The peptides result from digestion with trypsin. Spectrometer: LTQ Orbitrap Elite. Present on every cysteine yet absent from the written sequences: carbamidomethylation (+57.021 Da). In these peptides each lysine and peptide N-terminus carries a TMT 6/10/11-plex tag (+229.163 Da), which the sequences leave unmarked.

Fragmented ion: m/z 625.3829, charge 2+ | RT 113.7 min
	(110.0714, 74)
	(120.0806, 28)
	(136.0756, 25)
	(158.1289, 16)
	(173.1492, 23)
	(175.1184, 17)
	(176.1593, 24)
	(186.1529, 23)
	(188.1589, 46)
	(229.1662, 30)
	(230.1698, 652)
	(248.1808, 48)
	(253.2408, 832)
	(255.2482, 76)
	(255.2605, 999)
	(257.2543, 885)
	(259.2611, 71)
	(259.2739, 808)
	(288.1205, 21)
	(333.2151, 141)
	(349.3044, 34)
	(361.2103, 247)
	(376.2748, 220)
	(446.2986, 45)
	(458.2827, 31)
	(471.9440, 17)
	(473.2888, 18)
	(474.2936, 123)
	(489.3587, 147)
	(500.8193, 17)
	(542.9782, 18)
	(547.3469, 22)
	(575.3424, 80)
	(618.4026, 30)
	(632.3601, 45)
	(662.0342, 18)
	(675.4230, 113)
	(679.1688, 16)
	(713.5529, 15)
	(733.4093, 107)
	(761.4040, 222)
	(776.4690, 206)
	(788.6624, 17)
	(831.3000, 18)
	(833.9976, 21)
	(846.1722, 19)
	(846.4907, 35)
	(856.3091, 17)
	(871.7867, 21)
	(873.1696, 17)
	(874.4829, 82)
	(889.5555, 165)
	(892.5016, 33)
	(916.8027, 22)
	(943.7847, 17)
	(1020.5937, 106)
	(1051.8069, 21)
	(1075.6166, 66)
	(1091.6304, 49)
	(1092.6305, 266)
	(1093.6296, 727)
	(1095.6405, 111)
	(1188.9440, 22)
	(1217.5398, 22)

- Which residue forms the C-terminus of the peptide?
  Lysine, i.e. K.

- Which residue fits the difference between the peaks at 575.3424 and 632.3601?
  The peaks are 57.0177 apart, matching glycine (G) with residue mass 57.0215.

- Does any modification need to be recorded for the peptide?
  No.

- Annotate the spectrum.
  230.1698 → intact tag
288.1205 → internal TGE
333.2151 → a1
361.2103 → b1
376.2748 → y1
446.2986 → a2
474.2936 → b2
489.3587 → y2
547.3469 → a3
575.3424 → b3
618.4026 → y3
632.3601 → b4
675.4230 → y4
733.4093 → a5
761.4040 → b5
776.4690 → y5
846.4907 → a6
874.4829 → b6
889.5555 → y6

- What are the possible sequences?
  #1 MLTGELK | 99%

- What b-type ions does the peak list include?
  b1, b2, b3, b4, b5 and b6.

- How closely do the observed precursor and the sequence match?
  The theoretical m/z is 625.3831, which gives an error of -0.4 ppm.

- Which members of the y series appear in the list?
  y1, y2, y3, y4, y5 and y6.

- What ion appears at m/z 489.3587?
  The signal at m/z 489.3587 is annotated y2: the last 2 residues (LK), charge 1+.